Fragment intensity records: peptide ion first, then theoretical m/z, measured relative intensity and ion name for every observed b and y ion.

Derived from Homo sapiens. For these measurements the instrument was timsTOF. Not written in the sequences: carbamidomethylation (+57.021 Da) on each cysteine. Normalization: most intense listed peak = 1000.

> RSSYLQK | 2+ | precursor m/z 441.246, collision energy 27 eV
[
275.1714 : 188 = y2
388.2554 : 102 = y3
494.2358 : 571 = b4
607.3198 : 1000 = b5
638.3508 : 166 = y5
725.3828 : 104 = y6
735.3784 : 294 = b6
]

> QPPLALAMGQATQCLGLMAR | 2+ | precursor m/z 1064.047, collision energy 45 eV
[
377.1966 : 1000 = y3
490.2806 : 765 = y4
547.3021 : 588 = y5
820.4168 : 682 = y7
1049.5231 : 988 = y9
1078.5714 : 718 = b11
1305.6403 : 588 = y12
1436.6807 : 882 = y13
1620.8019 : 518 = y15
]

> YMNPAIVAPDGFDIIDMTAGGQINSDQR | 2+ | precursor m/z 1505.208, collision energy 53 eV
[
418.2045 : 430 = y3
577.2439 : 294 = b5
619.2794 : 383 = y5
690.3279 : 523 = b6
789.3964 : 294 = b7
860.4221 : 149 = y7
860.4335 : 196 = b8
974.4650 : 408 = y9
1045.5021 : 221 = y10
1072.5132 : 328 = b10
1277.5903 : 238 = y12
1504.7141 : 264 = b14
1505.7013 : 1000 = y14
]

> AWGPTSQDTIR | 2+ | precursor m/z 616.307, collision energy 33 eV
[
258.1237 : 107 = b2
389.2507 : 326 = y3
504.2776 : 177 = y4
632.3362 : 200 = y5
719.3682 : 188 = y6
728.3362 : 140 = b7
820.4159 : 472 = y7
843.3632 : 146 = b8
917.4687 : 216 = y8
974.4902 : 1000 = y9
]

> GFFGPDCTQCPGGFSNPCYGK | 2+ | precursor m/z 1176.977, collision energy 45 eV
[
367.1976 : 1000 = y3
527.2283 : 385 = y4
621.2667 : 423 = b6
624.2810 : 665 = y5
738.3239 : 571 = y6
781.2974 : 319 = b7
825.3560 : 368 = y7
1010.4036 : 242 = b9
1029.4458 : 330 = y9
1086.4673 : 654 = y10
1170.4343 : 423 = b10
1183.5200 : 192 = y11
1267.4871 : 423 = b11
1343.5507 : 203 = y12
1471.6093 : 302 = y13
]

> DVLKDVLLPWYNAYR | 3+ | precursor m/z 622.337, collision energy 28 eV
[
328.1867 : 323 = b3
409.2194 : 112 = y3
456.2816 : 142 = b4
485.2325 : 1000 = y7++
523.2623 : 207 = y4
541.7745 : 157 = y8++
571.3086 : 195 = b5
670.3770 : 228 = b6
686.3256 : 198 = y5
783.4611 : 183 = b7
872.4050 : 157 = y6
896.5452 : 278 = b8
969.4577 : 290 = y7
1082.5417 : 166 = y8
]

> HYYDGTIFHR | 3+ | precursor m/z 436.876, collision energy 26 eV
[
301.1295 : 778 = b2
312.1779 : 1000 = y2
459.2463 : 549 = y3
572.3303 : 510 = y4
579.2198 : 229 = b4
636.2413 : 307 = b5
730.3995 : 523 = y6
737.2889 : 811 = b6
850.3730 : 490 = b7
1008.4897 : 353 = y8
]

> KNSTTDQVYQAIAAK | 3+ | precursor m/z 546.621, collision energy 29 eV
[
289.1870 : 521 = y3
324.1534 : 817 = b6++
382.7187 : 1000 = y7++
402.2711 : 338 = y4
473.3082 : 480 = y5
532.2725 : 358 = b5
601.3668 : 480 = y6
647.2995 : 284 = b6
698.3594 : 446 = y13++
764.4301 : 797 = y7
775.3581 : 209 = b7
863.4985 : 574 = y8
874.4265 : 270 = b8
1106.5841 : 412 = y10
1165.5483 : 365 = b10
1236.5854 : 324 = b11
]

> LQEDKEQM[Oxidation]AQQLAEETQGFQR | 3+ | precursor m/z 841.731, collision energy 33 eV
[
242.1499 : 458 = b2
303.1775 : 414 = y2
371.1925 : 172 = b3
433.2118 : 488 = y7++
450.2459 : 335 = y3
486.2195 : 493 = b4
507.2674 : 616 = y4
509.7291 : 463 = b8++
545.2477 : 493 = b9++
589.7936 : 384 = y10++
609.2770 : 586 = b10++
635.3260 : 547 = y5
673.3063 : 1000 = b11++
729.8483 : 833 = b12++
736.3737 : 256 = y6
743.3570 : 330 = b6
753.3708 : 369 = y13++
765.3669 : 374 = b13++
826.8885 : 512 = y14++
829.8881 : 537 = b14++
865.4163 : 187 = y7
871.4156 : 163 = b7
894.4094 : 296 = b15++
944.9333 : 596 = b16++
994.4589 : 355 = y8
1008.9626 : 236 = b17++
1018.4510 : 414 = b8
1019.4866 : 414 = y17++
1037.4733 : 453 = b18++
1065.4960 : 256 = y9
1077.0000 : 463 = y18++
1089.4882 : 281 = b9
1111.0076 : 463 = b19++
1141.5214 : 232 = y19++
1175.0369 : 537 = b20++
1178.5801 : 138 = y10
1217.5466 : 301 = b10
1306.6385 : 325 = y11
1434.6971 : 177 = y12
1505.7343 : 301 = y13
]

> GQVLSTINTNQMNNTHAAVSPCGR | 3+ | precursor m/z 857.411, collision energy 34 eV
[
285.1557 : 449 = b3
398.2398 : 427 = b4
576.2559 : 871 = y5
586.3195 : 494 = b6
699.4036 : 1000 = b7
746.3614 : 376 = y7
771.8486 : 466 = y14++
813.4465 : 259 = b8
817.3985 : 141 = y8
828.8701 : 326 = y15++
879.3939 : 399 = y16++
936.4154 : 416 = y17++
992.9575 : 129 = y18++
1043.4813 : 584 = y19++
1086.9973 : 388 = y20++
1143.5393 : 657 = y21++
1169.5480 : 197 = y11
]

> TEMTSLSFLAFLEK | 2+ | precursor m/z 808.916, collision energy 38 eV
[
231.0975 : 1000 = b2
276.1554 : 445 = y2
362.1380 : 817 = b3
389.2395 : 311 = y3
463.1857 : 768 = b4
536.3079 : 878 = y4
607.3450 : 408 = y5
663.3018 : 640 = b6
720.4291 : 342 = y6
750.3339 : 238 = b7
867.4975 : 171 = y7
954.5295 : 567 = y8
1010.4863 : 494 = b9
1067.6135 : 537 = y9
1154.6456 : 396 = y10
1255.6932 : 549 = y11
1386.7338 : 268 = y12
]

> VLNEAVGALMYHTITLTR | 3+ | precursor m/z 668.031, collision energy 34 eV
[
213.1598 : 173 = b2
327.2027 : 147 = b3
389.2507 : 467 = y3
421.2481 : 524 = y7++
456.2453 : 422 = b4
490.2984 : 213 = y4
502.7798 : 556 = y8++
527.2824 : 289 = b5
568.3000 : 289 = y9++
603.3824 : 338 = y5
624.8421 : 360 = y10++
626.3508 : 311 = b6
660.3607 : 596 = y11++
683.3723 : 160 = b7
688.8714 : 827 = y12++
704.4301 : 293 = y6
738.4056 : 671 = y13++
754.4094 : 231 = b8
773.9241 : 738 = y14++
838.4454 : 511 = y15++
841.4890 : 280 = y7
895.4669 : 898 = y16++
952.0089 : 267 = y17++
1004.5524 : 1000 = y8
1135.5929 : 324 = y9
1248.6769 : 253 = y10
1319.7140 : 231 = y11
1376.7355 : 147 = y12
1475.8040 : 258 = y13
]

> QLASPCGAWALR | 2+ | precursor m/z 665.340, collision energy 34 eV
[
242.1499 : 973 = b2
288.2030 : 361 = y2
313.1870 : 402 = b3
359.2401 : 370 = y3
400.2191 : 379 = b4
497.2718 : 333 = b5
545.3195 : 694 = y4
616.3566 : 237 = y5
657.3025 : 671 = b6
673.3780 : 375 = y6
714.3239 : 384 = b7
833.4087 : 904 = y7
930.4614 : 1000 = y8
1017.4935 : 475 = y9
1042.4775 : 320 = b10
1088.5305 : 288 = y10
]

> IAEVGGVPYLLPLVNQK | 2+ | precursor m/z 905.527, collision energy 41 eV
[
275.1714 : 87 = y2
314.1711 : 118 = b3
389.2143 : 141 = y3
413.2395 : 113 = b4
470.2609 : 93 = b5
488.2827 : 71 = y4
527.2824 : 432 = b6
601.3668 : 43 = y5
626.3508 : 1000 = b7
698.4196 : 382 = y6
723.4036 : 36 = b8
811.5036 : 108 = y7
886.4669 : 69 = b9
924.5877 : 76 = y8
999.5510 : 112 = b10
1087.6510 : 32 = y9
1112.6350 : 62 = b11
1184.7037 : 583 = y10
1283.7722 : 64 = y11
1322.7719 : 102 = b13
1340.7937 : 46 = y12
1397.8151 : 81 = y13
1421.8402 : 28 = b14
1535.8832 : 50 = b15
]